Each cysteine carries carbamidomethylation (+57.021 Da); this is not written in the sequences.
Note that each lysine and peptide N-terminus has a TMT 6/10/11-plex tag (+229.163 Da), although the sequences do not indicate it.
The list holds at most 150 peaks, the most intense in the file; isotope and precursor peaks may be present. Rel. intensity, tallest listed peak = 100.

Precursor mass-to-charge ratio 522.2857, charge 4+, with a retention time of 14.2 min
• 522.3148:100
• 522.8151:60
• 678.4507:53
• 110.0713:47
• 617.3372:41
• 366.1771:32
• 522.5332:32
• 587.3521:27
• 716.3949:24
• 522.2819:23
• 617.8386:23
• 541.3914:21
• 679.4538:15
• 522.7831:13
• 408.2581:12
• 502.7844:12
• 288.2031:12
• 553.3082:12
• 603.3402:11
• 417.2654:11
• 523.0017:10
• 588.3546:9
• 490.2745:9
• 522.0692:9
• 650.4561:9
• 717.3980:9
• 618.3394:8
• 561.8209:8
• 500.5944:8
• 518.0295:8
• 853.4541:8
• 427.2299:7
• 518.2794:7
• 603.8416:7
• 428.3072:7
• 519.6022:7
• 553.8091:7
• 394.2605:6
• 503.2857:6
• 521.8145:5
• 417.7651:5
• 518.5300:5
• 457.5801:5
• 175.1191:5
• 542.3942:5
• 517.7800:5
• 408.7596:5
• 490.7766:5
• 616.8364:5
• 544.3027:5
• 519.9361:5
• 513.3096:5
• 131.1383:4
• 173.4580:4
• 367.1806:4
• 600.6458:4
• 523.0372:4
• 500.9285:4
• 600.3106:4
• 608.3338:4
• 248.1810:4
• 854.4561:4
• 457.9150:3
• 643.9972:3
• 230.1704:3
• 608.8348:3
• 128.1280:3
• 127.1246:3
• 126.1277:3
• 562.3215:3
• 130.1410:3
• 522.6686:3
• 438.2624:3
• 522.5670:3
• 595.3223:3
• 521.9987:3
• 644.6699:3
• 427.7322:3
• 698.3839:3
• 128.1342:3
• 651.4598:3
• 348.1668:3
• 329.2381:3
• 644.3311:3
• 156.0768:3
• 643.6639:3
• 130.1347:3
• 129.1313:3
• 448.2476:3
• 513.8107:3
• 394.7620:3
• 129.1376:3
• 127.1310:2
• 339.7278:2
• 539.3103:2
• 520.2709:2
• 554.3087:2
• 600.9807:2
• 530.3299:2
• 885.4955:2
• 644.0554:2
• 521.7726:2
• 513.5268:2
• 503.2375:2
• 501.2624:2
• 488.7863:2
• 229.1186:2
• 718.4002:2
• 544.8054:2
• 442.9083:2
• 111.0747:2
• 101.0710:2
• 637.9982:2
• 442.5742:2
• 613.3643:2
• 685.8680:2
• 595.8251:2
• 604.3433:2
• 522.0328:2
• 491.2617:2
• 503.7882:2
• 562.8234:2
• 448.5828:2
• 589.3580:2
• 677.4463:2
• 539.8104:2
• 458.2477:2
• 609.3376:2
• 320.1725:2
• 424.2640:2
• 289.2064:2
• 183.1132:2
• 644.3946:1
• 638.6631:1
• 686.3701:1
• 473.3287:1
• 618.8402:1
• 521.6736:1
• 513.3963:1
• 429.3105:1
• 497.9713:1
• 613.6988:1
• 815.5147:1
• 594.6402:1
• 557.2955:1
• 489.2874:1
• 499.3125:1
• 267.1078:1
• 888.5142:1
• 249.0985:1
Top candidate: KCGAETQHEGLELR
Chance of being right: 0.99
Modified residues: only the fixed ones; Molecular formula: C82[13C]8H150N24[15N]2O28S; Theoretical neutral mass: 2085.1043 Da; Share of listed intensity explained: 48%; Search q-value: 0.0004; Organism: Homo sapiens
Matched peaks: 101.07 is imm(Q) | 110.07 is imm(H) | 111.07 is imm(H) M+1 | 126.13 is tag reporter | 127.12 is tag reporter | 127.13 is tag reporter | 128.13 is tag reporter | 128.13 is tag reporter | 129.13 is tag reporter | 129.14 is tag reporter | 130.13 is tag reporter | 130.14 is tag reporter | 131.14 is tag reporter | 175.12 is y1 | 230.17 is tag ion | 249.10 is HE-H2O internal | 267.11 is HE internal | 288.20 is y2 | 289.21 is y2 M+1 | 427.23 is y7^2 | 427.73 is y7^2 M+1 | 438.26 is b4^2 | 457.58 is b8^3 | 457.92 is b8^3 M+1 | 458.25 is b8^3 M+2 | 491.26 is y8^2 | 500.59 is b9^3 | 500.93 is b9^3 M+1 | 501.26 is b9^3 M+2 | 502.78 is b5^2 | 503.29 is b5^2 M+1 | 503.79 is b5^2 M+2 | 517.78 is precursor-H2O^4 | 518.03 is precursor-NH3^4 | 518.28 is precursor-NH3^4 M+1 | 518.53 is precursor-NH3^4 M+2 | 519.60 is b10^3 | 519.94 is b10^3 M+1 | 520.27 is b10^3 M+2 | 522.28 is precursor^4 | 522.53 is precursor^4 M+1 | 522.78 is precursor^4 M+2 | 523.04 is precursor^4 M+3 | 530.33 is y4 | 544.30 is b6-H2O^2 | 544.81 is b6-H2O^2 M+1 | 553.31 is b6^2 | 553.81 is b6^2 M+1 | 554.31 is b6^2 M+2 | 557.30 is b11^3 | 587.35 is y5 | 588.35 is y5 M+1 | 589.36 is y5 M+2 | 600.31 is b12^3 | 600.65 is b12^3 M+1 | 600.98 is b12^3 M+2 | 608.33 is b7-H2O^2 | 608.83 is b7-H2O^2 M+1 | 609.34 is b7-H2O^2 M+2 | 617.34 is b7^2 | 617.84 is b7^2 M+1 | 618.34 is b7^2 M+2 | 618.84 is b7^2 M+3 | 685.87 is b8^2 | 686.37 is b8^2 M+1 | 698.38 is y6-H2O | 716.39 is y6 | 717.40 is y6 M+1 | 718.40 is y6 M+2 | 853.45 is y7 | 854.46 is y7 M+1

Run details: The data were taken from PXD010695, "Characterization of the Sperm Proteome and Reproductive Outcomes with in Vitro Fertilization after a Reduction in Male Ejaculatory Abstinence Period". This sample is of Homo sapiens origin. Enzymatic digestion was performed using trypsin. The spectra come from Orbitrap Fusion, and fragmentation was by HCD.